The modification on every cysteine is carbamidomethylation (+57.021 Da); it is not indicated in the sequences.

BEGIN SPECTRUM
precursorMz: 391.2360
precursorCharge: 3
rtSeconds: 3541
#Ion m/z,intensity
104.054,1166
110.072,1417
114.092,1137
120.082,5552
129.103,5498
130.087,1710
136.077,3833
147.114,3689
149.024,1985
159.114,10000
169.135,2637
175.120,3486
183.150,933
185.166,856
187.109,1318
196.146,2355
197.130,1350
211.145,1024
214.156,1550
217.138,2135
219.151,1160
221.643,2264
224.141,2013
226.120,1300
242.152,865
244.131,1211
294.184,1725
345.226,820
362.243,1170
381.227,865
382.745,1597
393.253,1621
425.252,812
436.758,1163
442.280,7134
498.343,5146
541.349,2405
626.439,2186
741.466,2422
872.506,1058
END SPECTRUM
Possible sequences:
#1 SVIMDKPLLR (prob. 0.99)
Modifications: none
Chemical formula: C52H94N14O14S
Backbone bonds with an ion: 6 of 9
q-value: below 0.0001
Protein: Meiotic recombination directing protein (MSC7, A0A1D8PHY1)
Protein's organism: Candida albicans
Order not shown by the fragments: S1-V2, P7-L9
Assignments: 104.05 (imm M), 159.11 (a2+), 175.12 (y1+), 187.11 (b2+), 436.76 (y7++), 498.34 (y4+), 626.44 (y5+), 741.47 (y6+), 872.51 (y7+)

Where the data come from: Organism of origin: Candida albicans. Experimental condition: material: isolated mitochondria; extract: FASP trypsin digest. For digestion, trypsin was used. Instrument: LTQ Orbitrap Elite; fragmentation: HCD.